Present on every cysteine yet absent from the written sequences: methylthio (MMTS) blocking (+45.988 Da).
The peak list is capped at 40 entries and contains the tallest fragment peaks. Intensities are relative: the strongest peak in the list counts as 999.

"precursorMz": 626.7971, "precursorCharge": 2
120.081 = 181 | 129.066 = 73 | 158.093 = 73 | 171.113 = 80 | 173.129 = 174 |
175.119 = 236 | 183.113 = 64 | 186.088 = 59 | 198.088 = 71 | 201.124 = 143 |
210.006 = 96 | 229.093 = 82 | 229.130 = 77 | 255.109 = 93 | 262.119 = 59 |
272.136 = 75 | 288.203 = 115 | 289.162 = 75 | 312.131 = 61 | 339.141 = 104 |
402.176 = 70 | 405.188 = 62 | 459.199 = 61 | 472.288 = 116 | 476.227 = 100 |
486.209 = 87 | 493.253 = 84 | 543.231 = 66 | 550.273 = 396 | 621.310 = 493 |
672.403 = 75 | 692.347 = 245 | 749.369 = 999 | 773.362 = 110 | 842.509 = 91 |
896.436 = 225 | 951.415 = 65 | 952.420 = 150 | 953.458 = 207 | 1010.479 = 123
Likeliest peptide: AGGGGGFGAAGGFGGR (0.99)
Mods: none; Molecular formula: C53H77N19O17; Calculated monoisotopic mass: 1251.5745 Da; Share of listed intensity explained: 69%; Cleavages seen: 12 of 15; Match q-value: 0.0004; From protein: Keratin, type II cytoskeletal 2 epidermal (KRT2, P35908); Protein's organism: Homo sapiens; Peptide ends: one end was not made by the enzyme
Peak assignments:
120.08 → imm F
129.07 → b2
158.09 → a3
175.12 → y1
186.09 → b3
229.09 → int. GGGG
262.12 → int. GGF
272.14 → y3-NH3
289.16 → y3
339.14 → b6-H2O
476.23 → y5-NH3
486.21 → b7-H2O
493.25 → y5
543.23 → b8-H2O
550.27 → y6
621.31 → y7
692.35 → y8
749.37 → y9
896.44 → y10
953.46 → y11
1010.48 → y12

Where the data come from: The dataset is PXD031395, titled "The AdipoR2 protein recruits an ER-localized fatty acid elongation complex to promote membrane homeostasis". Organisms in this study: Caenorhabditis elegans and Homo sapiens. Digestion enzyme: trypsin. Precursors were fragmented using HCD.